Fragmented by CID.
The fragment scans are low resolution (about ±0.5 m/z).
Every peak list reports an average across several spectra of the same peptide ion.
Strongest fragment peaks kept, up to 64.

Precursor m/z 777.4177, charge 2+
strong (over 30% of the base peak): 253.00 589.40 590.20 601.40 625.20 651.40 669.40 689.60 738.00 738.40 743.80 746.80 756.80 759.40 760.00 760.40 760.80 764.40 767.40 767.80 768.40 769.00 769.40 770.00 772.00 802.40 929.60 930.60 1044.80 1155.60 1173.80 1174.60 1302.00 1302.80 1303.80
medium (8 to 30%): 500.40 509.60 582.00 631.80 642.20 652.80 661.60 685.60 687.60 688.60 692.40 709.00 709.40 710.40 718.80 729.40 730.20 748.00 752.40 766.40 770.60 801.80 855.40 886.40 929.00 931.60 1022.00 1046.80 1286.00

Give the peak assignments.
500.40: y4, 601.40: y5, 929.60: y9, 1044.80: y10, 1173.80: y11, 1302.00: y12, 651.40: y12++, 709.00: y13++, 253.00: b2, 625.20: b5, 768.40: prec-H2O++, 930.60: y9 M+1, 1302.80: y12 M+1

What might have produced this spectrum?
HDKEDGAISTLVIR
Probability correct: 99%

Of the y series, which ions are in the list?
y4, y5, y9, y10, y11, y12 and y13.